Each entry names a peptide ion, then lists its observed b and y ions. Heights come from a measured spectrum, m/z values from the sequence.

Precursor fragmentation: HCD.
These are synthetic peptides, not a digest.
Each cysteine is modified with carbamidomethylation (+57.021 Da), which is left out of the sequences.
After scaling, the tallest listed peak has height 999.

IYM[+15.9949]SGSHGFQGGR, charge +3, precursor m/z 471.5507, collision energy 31
175.119	435	y1+
232.140	304	y2+
277.155	240	b2+
289.162	135	y3+
379.688	218	y7++
417.220	136	y4+
451.715	182	y9++
495.231	776	y10++
564.289	214	y5+
568.749	999	y11++
621.310	658	y6+
650.280	706	y12++
758.369	210	y7+
845.401	224	y8+
902.423	203	y9+
989.455	185	y10+

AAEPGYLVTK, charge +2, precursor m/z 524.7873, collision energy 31
143.081	624	b2+
147.113	48	y1+
248.160	132	y2+
272.124	129	b3+
312.192	2	y5++
340.703	9	y6++
347.229	116	y3+
369.177	2	b4+
389.229	697	y7++
426.198	2	b5+
453.750	1	y8++
460.313	166	y4+
589.262	2	b6+
623.376	44	y5+
680.398	195	y6+
702.346	4	b7+
777.451	999	y7+
801.414	2	b8+
906.493	69	y8+
977.530	12	y9+

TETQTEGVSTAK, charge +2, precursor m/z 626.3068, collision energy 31
147.113	117	y1+
218.150	102	y2+
231.098	999	b2+
319.198	83	y3+
332.145	156	b3+
406.230	346	y4+
460.204	58	b4+
460.738	44	y9++
505.298	50	y5+
511.262	171	y10++
561.251	40	b5+
562.320	409	y6+
690.294	40	b6+
691.362	350	y7+
792.410	932	y8+
920.468	317	y9+
1021.516	712	y10+

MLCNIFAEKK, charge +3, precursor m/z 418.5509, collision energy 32
138.108	9	y2++
147.113	263	y1+
238.147	46	y4++
245.132	281	b2+
275.208	779	y2+
311.682	87	y5++
368.224	28	y6++
404.250	216	y3+
405.162	305	b3+
425.245	11	y7++
475.287	999	y4+
505.260	248	y8++
519.205	293	b4+
561.802	112	y9++
622.356	888	y5+
632.289	131	b5+
735.440	208	y6+
849.483	284	y7+
1009.514	110	y8+

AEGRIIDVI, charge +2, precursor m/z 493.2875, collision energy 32
132.102	269	y1+
201.087	48	b2+
231.170	56	y2+
378.206	42	b7++
414.210	30	b4+
527.294	45	b5+
640.378	70	b6+
755.405	999	b7+
785.488	87	y7+
854.473	252	b8+
914.531	17	y8+

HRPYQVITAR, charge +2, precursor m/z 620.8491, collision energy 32
175.119	259	y1+
246.156	15	y2+
294.167	369	b2+
341.675	32	b5++
347.204	14	y3+
391.209	79	b6++
447.751	36	b7++
460.288	18	y4+
498.275	36	b8++
552.320	78	y9++
682.342	21	b5+
687.415	27	y6+
781.410	37	b6+
850.478	29	y7+
894.494	52	b7+
947.531	999	y8+
1066.579	77	b9+

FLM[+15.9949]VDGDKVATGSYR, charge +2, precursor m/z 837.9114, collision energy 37
175.119	271	y1+
261.160	707	b2+
338.182	66	y2+
408.195	462	b3+
425.214	50	y3+
441.246	53	y8++
482.236	260	y4+
527.270	102	y10++
583.283	341	y5+
584.783	171	y11++
634.318	178	y12++
654.321	999	y6+
707.835	101	y13++
753.389	734	y7+
881.484	855	y8+
996.511	176	y9+
1053.532	859	y10+
1168.559	996	y11+
1250.609	49	b12+
1267.628	565	y12+
1414.663	35	y13+

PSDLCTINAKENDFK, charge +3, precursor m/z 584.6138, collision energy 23
147.113	84	y1+
185.092	127	b2+
294.181	759	y2+
300.119	87	b3+
390.698	18	y6++
413.203	71	b4+
426.217	20	y7++
483.238	62	y8++
523.251	24	y4+
539.780	28	y9++
573.234	40	b5+
590.304	56	y10++
615.295	18	b11++
652.294	62	y5+
670.319	175	y11++
674.281	73	b6+
726.861	120	y12++
729.830	999	b13++
780.389	37	y6+
784.375	348	y13++
787.365	40	b7+
803.364	24	b14++
827.891	509	y14++
851.426	29	y7+
901.408	13	b8+
965.469	87	y8+
972.445	10	b9+
1078.553	9	y9+
1100.541	8	b10+
1179.600	7	y10+